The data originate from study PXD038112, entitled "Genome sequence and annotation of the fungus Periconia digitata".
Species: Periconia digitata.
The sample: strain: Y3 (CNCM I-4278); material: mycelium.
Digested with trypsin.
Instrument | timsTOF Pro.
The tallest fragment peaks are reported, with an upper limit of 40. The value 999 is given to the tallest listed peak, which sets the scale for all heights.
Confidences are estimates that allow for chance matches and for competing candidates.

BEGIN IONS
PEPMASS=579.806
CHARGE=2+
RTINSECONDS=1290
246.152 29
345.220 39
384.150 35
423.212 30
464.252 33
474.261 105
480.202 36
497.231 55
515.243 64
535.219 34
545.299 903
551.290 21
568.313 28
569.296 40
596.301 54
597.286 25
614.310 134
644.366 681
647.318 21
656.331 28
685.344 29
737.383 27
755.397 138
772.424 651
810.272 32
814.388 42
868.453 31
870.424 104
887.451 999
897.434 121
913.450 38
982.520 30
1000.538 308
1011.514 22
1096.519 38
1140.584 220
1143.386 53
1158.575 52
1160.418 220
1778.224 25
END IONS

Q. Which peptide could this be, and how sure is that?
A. GTIDQVAEVAR
Est. probability: 99%

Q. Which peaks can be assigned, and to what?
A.
- 246.152: y2
- 345.220: y3
- 474.261: y4
- 545.299: y5
- 644.366: y6
- 772.424: y7
- 887.451: y8
- 1000.538: y9
- 551.290: y10^2+
- 515.243: b5
- 614.310: b6
- 685.344: b7
- 814.388: b8
- 913.450: b9
- 755.397: y7-17
- 870.424: y8-17
- 982.520: y9-18
- 497.231: b5-18
- 596.301: b6-18
- 597.286: b6-17